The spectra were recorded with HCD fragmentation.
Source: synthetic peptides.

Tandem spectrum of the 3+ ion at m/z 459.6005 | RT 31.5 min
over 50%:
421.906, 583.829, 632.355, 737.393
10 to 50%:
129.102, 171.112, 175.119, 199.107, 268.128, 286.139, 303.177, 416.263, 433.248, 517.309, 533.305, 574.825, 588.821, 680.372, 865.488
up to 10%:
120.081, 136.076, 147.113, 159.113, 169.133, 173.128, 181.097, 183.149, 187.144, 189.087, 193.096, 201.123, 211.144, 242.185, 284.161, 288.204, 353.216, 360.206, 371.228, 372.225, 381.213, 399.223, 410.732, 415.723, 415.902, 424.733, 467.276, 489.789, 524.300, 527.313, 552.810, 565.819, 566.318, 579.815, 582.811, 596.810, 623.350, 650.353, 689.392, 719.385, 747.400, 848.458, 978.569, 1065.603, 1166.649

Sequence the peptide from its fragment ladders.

In neutral form, the 3+ precursor at m/z 459.6005 has a mass of 1375.780 Da.

In the y series, reading runs from the C-terminus and begins at water plus a proton (19.018):
y1 175.119: +156.101 = R
y? 303.177: +128.058 = tentatively Q, or A + G, order unknown
y? 416.263: +113.086 = L/I
y? 517.309: +101.046 = T
y? 680.372: +163.063 = Y
y? 737.393: +57.021 = G
y? 865.488: +128.095 = K
y? 978.569: +113.081 = L/I
y? 1065.603: +87.034 = S
y? 1166.649: +101.046 = T
Subtract the last y ion from the whole peptide (MH+): 210.14 = tentatively L/I + P, order unknown

The b ladder begins at 1.007 (a proton) and is read from the N-terminus:
b2 211.144: +210.137 = tentatively L/I + P, order unknown
b4 399.223: +188.079 = tentatively G + M, or S + T, order unknown

From these steps alone: {210.137}TSLKGYTL{128.058}R. L = Leu or Ile.

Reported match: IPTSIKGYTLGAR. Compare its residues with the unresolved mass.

The gap of 210.137 is IP, calculated 210.137.
The gap of 128.058 is GA, calculated 128.059.
Total: 1375.782 Da calculated, 1375.780 Da from the precursor.

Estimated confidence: 99%
Matched peaks: 136.076 Imm-Y; 171.112 internal-LG; 173.128 internal-SI-CO; 175.119 y1; 181.097 internal-PT-H2O; 183.149 a2; 189.087 internal-TS; 199.107 internal-PT; 201.123 internal-SI; 211.144 b2; 242.185 internal-IK; 268.128 internal-PTS-H2O; 286.139 internal-PTS; 303.177 y3; 371.228 a4; 381.213 b4-H2O; 399.223 b4; 416.263 y4; 421.906 y12+++; 424.733 y8-NH3++; 433.248 y8++; 489.789 y9++; 517.309 y5; 524.300 y10-H2O++; 533.305 y10++; 566.318 b11++; 574.825 y11-H2O++; 583.829 y11++; 623.350 y12-H2O++; 632.355 y12++; 680.372 y6; 719.385 y7-H2O; 737.393 y7; 848.458 y8-NH3; 865.488 y8; 978.569 y9; 1065.603 y10; 1166.649 y11